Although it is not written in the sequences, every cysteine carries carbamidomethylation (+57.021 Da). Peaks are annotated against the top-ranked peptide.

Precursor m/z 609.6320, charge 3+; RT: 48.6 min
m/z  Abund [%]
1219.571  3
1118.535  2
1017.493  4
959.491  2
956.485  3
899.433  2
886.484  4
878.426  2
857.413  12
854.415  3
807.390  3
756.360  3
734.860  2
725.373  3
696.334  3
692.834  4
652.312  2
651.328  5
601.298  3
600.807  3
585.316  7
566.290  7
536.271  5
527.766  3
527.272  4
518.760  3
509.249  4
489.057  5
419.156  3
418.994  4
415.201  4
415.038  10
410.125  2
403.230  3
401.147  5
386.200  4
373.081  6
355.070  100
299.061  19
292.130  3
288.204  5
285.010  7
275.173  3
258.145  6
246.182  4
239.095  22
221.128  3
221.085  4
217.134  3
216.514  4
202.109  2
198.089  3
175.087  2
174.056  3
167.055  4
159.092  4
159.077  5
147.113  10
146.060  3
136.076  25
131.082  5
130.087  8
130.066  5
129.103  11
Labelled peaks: y1 +K (147.113), y2 +Q (275.173), y3 +Q (403.230), y4 +Y (566.290), y5 +W(kyn) (756.360), y6 +T (857.413), y10^2 (692.834), y14^2 (878.426), b2 +AS (159.077), b10^2 (536.271), y1-H2O (129.103), y1-NH3 (130.087), y2-NH3 (258.145), y3-NH3 (386.200), b3-H2O (198.089), a2 (131.082), Imm-Y (136.076), Imm-W (159.092)
ID: ASGNIHNYLTW(kyn)YQQK (0.90)
Theoretical neutral mass: 1825.8747 Da
Precursor error: -0.3 ppm
Matched intensity: 29%
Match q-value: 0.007
Protein: LC protein (LC, A0A0C6EL31)
Residues: 45-59
Measured neutral mass: 1825.874 Da

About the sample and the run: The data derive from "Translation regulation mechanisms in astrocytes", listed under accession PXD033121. Organism: Mus musculus. The proteins had been digested by trypsin. Data were collected with HCD fragmentation on Q Exactive HF.